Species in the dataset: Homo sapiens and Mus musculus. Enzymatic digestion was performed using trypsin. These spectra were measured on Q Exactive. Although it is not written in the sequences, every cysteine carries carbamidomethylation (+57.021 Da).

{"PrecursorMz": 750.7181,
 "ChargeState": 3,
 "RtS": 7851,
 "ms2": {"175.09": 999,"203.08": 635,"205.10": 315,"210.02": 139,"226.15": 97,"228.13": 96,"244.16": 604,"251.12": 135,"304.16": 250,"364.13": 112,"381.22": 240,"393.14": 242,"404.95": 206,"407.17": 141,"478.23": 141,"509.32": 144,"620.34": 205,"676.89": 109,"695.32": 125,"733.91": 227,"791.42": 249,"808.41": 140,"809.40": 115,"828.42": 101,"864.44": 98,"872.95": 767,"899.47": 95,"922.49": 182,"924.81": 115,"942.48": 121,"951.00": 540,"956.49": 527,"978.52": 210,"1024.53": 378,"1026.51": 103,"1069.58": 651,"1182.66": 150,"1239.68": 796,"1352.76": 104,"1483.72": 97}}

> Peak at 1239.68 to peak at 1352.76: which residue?
Here the gap is 113.08, a match for leucine or isoleucine (L/I) with its residue mass of 113.08.

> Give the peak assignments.
244.16 [y2] | 381.22 [y3] | 509.32 [y4] | 899.47 [y7] | 956.49 [y8] | 1069.58 [y9] | 1182.66 [y10] | 1239.68 [y11] | 620.34 [y11++] | 1352.76 [y12] | 676.89 [y12++] | 733.91 [y13++] | 791.42 [y14++] | 872.95 [y15++] | 922.49 [y16++] | 951.00 [y17++] | 1024.53 [y18++] | 203.08 [b2] | 407.17 [b4] | 226.15 [y2-H2O] | 864.44 [y15-NH3++] | 942.48 [y17-NH3++] | 175.09 [a2] | 205.10 [internal FG] | 228.13 [internal NI] | 304.16 [internal FGV] | 393.14 [internal YDN]

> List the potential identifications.
AMFGVYDNIGILGNFEKHPK (0.99)

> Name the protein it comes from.
Large ribosomal subunit protein mL51 (MRPL51, Q4U2R6, Homo sapiens), residues 52 to 71.

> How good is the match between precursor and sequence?
The expected m/z is 750.7174, making the error +1.0 ppm.

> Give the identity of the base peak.
Ion: a2. m/z: 175.09. Corresponds to the first 2 residues (AM), charge 1+, minus CO.